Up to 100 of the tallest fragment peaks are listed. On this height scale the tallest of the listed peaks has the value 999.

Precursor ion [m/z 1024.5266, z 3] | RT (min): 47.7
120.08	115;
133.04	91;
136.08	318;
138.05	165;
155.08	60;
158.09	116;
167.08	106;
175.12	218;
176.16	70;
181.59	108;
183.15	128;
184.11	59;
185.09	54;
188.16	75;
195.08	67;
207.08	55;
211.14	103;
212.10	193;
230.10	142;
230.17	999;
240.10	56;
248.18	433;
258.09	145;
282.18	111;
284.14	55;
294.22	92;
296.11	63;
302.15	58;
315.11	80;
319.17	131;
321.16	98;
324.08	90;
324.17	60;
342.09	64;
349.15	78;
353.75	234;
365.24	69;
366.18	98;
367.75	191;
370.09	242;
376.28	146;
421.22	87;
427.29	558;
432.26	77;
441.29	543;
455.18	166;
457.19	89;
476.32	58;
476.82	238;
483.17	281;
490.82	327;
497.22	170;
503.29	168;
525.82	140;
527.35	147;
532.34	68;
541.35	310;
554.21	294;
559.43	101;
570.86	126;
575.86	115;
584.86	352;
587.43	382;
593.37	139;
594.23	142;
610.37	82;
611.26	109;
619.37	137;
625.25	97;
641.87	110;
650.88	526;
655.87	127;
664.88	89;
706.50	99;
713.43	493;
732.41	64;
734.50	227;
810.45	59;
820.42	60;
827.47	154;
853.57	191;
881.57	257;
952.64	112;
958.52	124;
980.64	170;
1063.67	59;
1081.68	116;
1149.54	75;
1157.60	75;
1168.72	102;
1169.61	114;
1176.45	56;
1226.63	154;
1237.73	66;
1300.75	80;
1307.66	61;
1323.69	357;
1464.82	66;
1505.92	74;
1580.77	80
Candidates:
1. [+229.1629]-K[+229.1629]FFVTSC[+57.0215]YPC[+57.0215]PGPNMNPIALGSR | almost certain
Chemical formula: C132[13C]8H217N33[15N]2O36S3 | Bond coverage: 18 of 22 | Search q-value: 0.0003 | Observed mass: 3070.558 Da | Order not fixed by the main ion series: P9-C10, P13-N14, P17-I18, G21-S22
Identified fragments: imm F (120.08); imm C(cam) (133.04); imm Y (136.08); int PG (155.08); y1-NH3 (158.09); y1 (175.12); int PI-CO (183.15); int PN-CO (184.11); int PI (211.14); int PN (212.10); int PC[+57.0215]-CO (230.10); whole tag (230.17); int PC[+57.0215] (258.09); int PIA (282.18); b1^2+ (294.22); y3-NH3 (302.15); int C[+57.0215]PG (315.11); y3 (319.17); int PGPN (366.18); b2^2+ (367.75); y4 (432.26); b3^2+ (441.29); int PNMN (457.19); b4^2+ (490.82); int PGPNM (497.22); y5 (503.29); b5-H2O^2+ (532.34); b5^2+ (541.35); a1 (559.43); b6-H2O^2+ (575.86); b6^2+ (584.86); b1 (587.43); int PGPNMN (611.26); b7-H2O^2+ (655.87); b7^2+ (664.88); a2 (706.50); y7 (713.43); b2 (734.50); y8-NH3 (810.45); y8 (827.47); a3 (853.57); b3 (881.57); a4 (952.64); y9 (958.52); b4 (980.64); b5-H2O (1063.67); b5 (1081.68); b6 (1168.72); y11 (1169.61); y12 (1226.63); y13 (1323.69); y15 (1580.77)

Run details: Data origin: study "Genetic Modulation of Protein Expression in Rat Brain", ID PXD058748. Sample organism: Rattus norvegicus. Conditions of this sample: material: whole brain. Protease used: trypsin. The instrument was Orbitrap Fusion, and the fragmentation method was HCD.